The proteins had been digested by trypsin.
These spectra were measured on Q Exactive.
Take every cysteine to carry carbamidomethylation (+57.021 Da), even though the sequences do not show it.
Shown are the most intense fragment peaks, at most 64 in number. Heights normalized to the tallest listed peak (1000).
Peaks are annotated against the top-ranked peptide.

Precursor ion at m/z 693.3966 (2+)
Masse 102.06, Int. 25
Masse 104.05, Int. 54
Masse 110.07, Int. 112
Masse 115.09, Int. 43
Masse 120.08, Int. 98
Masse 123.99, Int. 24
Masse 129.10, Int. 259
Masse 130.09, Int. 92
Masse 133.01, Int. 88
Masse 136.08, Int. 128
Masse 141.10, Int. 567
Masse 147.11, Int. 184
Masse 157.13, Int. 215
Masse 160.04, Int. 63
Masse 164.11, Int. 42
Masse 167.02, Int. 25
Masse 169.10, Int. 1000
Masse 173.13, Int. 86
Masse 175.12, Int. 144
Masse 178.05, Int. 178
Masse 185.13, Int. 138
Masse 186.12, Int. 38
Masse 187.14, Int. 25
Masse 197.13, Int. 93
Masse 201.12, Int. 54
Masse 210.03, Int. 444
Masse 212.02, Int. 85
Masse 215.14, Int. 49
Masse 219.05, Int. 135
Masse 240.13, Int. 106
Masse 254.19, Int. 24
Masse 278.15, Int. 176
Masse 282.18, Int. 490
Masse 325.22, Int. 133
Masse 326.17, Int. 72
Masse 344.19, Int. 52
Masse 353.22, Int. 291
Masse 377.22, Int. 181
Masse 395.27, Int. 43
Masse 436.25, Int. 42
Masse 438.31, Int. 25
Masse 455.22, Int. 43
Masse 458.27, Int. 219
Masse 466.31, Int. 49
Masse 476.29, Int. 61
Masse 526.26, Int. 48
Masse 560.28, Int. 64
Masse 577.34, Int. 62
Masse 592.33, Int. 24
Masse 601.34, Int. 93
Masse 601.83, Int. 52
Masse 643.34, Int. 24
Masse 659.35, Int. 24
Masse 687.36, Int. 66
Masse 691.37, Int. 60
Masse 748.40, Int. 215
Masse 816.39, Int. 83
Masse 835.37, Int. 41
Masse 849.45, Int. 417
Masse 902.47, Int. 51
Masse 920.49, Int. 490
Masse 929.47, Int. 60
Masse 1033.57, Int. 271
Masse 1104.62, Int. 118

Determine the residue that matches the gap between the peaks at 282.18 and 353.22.
The separation is 71.04, consistent with alanine (A) at residue mass 71.04.

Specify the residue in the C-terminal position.
That is lysine (K).

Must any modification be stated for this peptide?
No, there is none to report.

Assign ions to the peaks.
147.11: y1, 278.15: y2, 377.22: y3, 476.29: y4, 577.34: y5, 748.40: y7, 849.45: y8, 920.49: y9, 1033.57: y10, 1104.62: y11, 185.13: b2, 282.18: b3, 353.22: b4, 466.31: b5, 129.10: y1-H2O, 130.09: y1-NH3, 902.47: y9-H2O, 592.33: y12-H2O++, 157.13: a2, 254.19: a3, 325.22: a4, 438.31: a5, 141.10: int(AP-CO), 169.10: int(AP), 173.13: int(TV-CO), 201.12: int(TV), 240.13: int(APA), 104.05: imm M

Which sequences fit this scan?
#1 LAPALATGNTVVMK (near certain)

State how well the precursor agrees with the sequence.
By calculation the m/z is 693.3947, which means an error of +2.8 ppm.

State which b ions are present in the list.
b2, b3, b4 and b5.

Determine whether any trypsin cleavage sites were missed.
Zero.